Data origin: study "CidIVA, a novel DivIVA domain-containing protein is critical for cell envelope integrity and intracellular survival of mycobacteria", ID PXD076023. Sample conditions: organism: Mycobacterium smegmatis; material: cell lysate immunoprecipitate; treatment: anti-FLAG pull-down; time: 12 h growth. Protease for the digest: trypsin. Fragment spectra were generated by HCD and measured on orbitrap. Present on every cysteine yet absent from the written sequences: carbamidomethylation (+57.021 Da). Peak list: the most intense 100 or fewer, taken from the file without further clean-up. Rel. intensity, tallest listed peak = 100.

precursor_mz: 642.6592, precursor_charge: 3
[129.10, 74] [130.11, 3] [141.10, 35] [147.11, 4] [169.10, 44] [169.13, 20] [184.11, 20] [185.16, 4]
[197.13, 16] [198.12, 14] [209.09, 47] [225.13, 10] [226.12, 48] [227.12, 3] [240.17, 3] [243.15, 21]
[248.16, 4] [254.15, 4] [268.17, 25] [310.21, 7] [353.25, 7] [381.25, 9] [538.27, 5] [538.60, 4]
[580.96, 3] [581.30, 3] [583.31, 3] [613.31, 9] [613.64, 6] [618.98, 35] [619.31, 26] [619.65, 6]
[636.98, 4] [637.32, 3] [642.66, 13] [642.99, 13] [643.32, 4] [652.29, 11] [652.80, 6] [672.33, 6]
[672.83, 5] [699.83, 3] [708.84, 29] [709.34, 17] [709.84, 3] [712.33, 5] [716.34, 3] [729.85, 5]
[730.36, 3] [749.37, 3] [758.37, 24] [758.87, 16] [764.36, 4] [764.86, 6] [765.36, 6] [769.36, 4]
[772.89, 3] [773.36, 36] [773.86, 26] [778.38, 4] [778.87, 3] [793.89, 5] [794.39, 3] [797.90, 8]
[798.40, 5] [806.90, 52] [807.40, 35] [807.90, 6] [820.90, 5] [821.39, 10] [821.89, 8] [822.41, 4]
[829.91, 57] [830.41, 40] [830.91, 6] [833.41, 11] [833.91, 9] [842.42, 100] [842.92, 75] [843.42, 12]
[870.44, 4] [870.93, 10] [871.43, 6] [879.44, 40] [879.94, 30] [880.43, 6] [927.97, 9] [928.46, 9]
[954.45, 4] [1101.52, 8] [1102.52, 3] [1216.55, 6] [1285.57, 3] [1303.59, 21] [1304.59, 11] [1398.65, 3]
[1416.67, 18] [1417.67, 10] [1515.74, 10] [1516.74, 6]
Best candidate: not identified